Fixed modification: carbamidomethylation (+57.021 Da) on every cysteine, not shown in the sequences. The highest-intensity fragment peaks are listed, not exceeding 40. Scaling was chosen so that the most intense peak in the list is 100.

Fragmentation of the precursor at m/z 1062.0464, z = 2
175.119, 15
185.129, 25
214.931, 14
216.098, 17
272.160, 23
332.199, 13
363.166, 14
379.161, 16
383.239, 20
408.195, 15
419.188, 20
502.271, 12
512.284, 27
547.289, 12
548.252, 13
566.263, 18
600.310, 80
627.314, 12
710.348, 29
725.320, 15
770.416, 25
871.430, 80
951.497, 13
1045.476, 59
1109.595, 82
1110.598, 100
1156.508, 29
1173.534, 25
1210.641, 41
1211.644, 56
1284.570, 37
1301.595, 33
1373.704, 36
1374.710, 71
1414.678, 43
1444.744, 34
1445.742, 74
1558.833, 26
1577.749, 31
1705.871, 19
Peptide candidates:
* SALM[Oxidation]FLAYTPLEGIPQAER, probability 0.99
Modifications: oxidation on M4
Elemental formula: C96H151N23O29S
Calculated mass: 2122.0769 Da
Explained intensity: 42%
Taxon: Ectocarpus siliculosus
Measured neutral mass: 2122.078 Da
Order not fixed by the main ion series: S1-L3, M4-F5, P10-E12, G13-I14, P15-E18
Matched peaks: 175.119: y1 | 272.160: b3 | 332.199: FLA internal | 408.195: LM[Oxidation]F internal | 548.252: b5-H2O | 566.263: b5 | 600.310: y5 | 770.416: y7 | 1109.595: y10 | 1110.598: y10 isotope | 1210.641: y11 | 1211.644: y11 isotope | 1373.704: y12 | 1444.744: y13

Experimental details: Derived from Ectocarpus siliculosus. Conditions of this sample: strain: Ec32; material: histones from isolated nuclei; extract: acid-extracted histones, SDS-PAGE gel band, protease digest. Proteolysis was carried out with trypsin. The mass spectrometer used was Q Exactive HF-X, with HCD as the fragmentation method.